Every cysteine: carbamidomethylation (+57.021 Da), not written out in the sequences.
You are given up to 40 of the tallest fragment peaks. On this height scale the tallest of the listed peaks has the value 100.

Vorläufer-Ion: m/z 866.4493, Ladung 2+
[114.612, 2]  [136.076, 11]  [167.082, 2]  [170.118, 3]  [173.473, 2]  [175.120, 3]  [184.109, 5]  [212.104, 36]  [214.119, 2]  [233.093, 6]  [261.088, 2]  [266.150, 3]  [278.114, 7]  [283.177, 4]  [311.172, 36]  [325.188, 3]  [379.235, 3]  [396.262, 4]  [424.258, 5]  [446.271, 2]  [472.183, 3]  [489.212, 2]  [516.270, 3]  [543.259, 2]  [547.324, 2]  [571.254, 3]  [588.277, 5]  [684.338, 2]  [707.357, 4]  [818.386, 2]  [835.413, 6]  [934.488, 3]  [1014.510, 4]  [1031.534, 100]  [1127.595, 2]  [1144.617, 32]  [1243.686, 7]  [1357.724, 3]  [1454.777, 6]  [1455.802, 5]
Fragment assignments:
| m/z | ion |
|---|---|
| 175.120 | y1 |
| 446.271 | y3 |
| 547.324 | y4 |
| 707.357 | y5 |
| 835.413 | y6 |
| 934.488 | y7 |
| 1031.534 | y8 |
| 516.270 | y8++ |
| 1144.617 | y9 |
| 1243.686 | y10 |
| 1357.724 | y11 |
| 1454.777 | y12 |
| 278.114 | b2 |
| 489.212 | b4 |
| 588.277 | b5 |
| 818.386 | y6-NH3 |
| 1014.510 | y8-NH3 |
| 1127.595 | y9-NH3 |
| 261.088 | b2-NH3 |
| 472.183 | b4-NH3 |
| 571.254 | b5-NH3 |
| 684.338 | b6-NH3 |
| 184.109 | NP-CO internal |
| 212.104 | NP internal |
| 214.119 | NV internal |
| 311.172 | PNV internal |
| 325.188 | PVQ internal |
| 424.258 | PNVL internal |
| 136.076 | immonium Y |
Proposed peptide: YNPNVLPVQCTGK[hydroxyisobutyryl]R - strong, 90%
Mods: hydroxyisobutyrylation on K13; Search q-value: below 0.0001; Species: Mus musculus; Neutral mass: 1730.884 Da; Residues the ladder does not order: Y1-N2, G12-K13

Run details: The sample derives from Mus musculus. Brain tissue lysed in 8 M urea, reduced, alkylated, trypsin digested; lactylpeptides enriched with pan anti-lactyllysine antibody beads; nanoLC (EASY-nLC 1000, 15 cm C18) on Q Exactive Plus, DDA top 12. Proteins were digested with trypsin. Peptides were fragmented with HCD and the spectra were recorded on Q Exactive Plus.